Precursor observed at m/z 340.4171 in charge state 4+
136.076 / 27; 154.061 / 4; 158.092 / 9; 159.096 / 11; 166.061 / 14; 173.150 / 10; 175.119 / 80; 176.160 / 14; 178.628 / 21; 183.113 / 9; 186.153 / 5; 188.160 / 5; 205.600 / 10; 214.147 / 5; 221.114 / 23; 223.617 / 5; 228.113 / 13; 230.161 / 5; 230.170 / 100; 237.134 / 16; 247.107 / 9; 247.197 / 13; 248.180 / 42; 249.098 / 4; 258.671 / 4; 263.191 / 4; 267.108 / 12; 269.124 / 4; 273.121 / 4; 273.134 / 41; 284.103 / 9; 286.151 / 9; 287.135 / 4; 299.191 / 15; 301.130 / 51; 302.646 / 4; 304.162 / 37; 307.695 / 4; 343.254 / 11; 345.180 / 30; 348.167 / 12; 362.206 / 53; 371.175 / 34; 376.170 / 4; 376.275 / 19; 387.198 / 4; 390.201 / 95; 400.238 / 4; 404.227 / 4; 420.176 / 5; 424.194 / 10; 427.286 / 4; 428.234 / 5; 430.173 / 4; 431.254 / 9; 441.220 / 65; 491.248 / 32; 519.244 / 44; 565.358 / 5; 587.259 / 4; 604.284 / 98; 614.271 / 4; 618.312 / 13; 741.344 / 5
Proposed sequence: [TMT6plex]-C[Carbamidomethyl]EVHYHER
Probability: 0.99
Modified residues: a TMT 6/10/11-plex tag on the N-terminus and carbamidomethylation on C1
Theoretical neutral mass: 1357.6400 Da
Cleavages seen: 7 of 7
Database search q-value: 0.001
From protein: Paxillin (PXN, P49023)
Organism: Homo sapiens
Precursor neutral mass: 1357.639 Da
Peptide ends: one end was not made by the enzyme
Residues the ladder does not order: none
Marked peaks: 136.08: immonium Y | 158.09: y1-NH3 | 175.12: y1 | 221.11: y3++ | 230.17: tag ion | 237.13: internal VH | 249.10: internal HE-H2O | 267.11: internal HE | 273.13: internal HY-CO | 286.15: y2-H2O | 287.14: y2-NH3 | 301.13: internal HY | 302.65: y4++ | 304.16: y2 | 362.21: a1 | 371.18: y5++ | 390.20: b1 | 424.19: y3-NH3 | 430.17: internal YHE | 441.22: y3 | 491.25: a2 | 519.24: b2 | 587.26: y4-NH3 | 604.28: y4 | 618.31: b3 | 741.34: y5

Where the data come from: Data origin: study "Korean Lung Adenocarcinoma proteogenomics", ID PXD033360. Species: Homo sapiens. Sample details: material: lung tissue; clinical group: never-smoker lung adenocarcinoma without EGFR or ALK alteration; extract: tryptic peptides, high-pH reversed-phase fraction, global proteome; fraction: 11. Peptides were generated by digestion with trypsin. Spectra were acquired by HCD fragmentation; the instrument was Q Exactive.